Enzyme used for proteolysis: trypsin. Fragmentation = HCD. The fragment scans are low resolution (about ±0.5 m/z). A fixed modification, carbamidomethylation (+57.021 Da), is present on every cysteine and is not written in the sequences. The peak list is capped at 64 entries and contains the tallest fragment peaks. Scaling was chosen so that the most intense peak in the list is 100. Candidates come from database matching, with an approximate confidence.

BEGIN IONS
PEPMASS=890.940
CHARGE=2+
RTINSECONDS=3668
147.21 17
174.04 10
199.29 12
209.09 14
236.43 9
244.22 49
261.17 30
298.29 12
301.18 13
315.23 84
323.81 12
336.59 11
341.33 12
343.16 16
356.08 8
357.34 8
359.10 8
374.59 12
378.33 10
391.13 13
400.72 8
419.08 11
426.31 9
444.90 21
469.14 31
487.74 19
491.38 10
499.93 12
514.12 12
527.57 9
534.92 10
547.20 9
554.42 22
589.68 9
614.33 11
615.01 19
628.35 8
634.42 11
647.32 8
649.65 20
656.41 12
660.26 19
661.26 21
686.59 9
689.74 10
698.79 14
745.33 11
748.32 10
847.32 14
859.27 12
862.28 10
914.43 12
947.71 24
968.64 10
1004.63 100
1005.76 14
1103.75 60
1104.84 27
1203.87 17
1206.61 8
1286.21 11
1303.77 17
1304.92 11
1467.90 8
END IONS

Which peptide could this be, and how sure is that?
DQAYTVVGGGDSVSAINK
How sure: 99%

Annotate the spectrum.
147.21 -> y_1, 261.17 -> y_2, 947.71 -> y_10, 1004.63 -> y_11, 1103.75 -> y_12, 1303.77 -> y_14, 244.22 -> b_2, 315.23 -> b_3, 357.34 -> y_3-NH3, 298.29 -> b_3-NH3, 1005.76 -> y_11 isotope, 1104.84 -> y_12 isotope, 1304.92 -> y_14 isotope

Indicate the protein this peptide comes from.
Phosphoglycerate kinase (pgk, Q9RUP2), residues 361 to 378.

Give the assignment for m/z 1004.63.
At m/z 1004.63 the ion is y_11, which denotes the last 11 residues (GGGDSVSAINK), charge 1+.

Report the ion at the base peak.
m/z 1004.63, ion y_11, the last 11 residues (GGGDSVSAINK), charge 1+.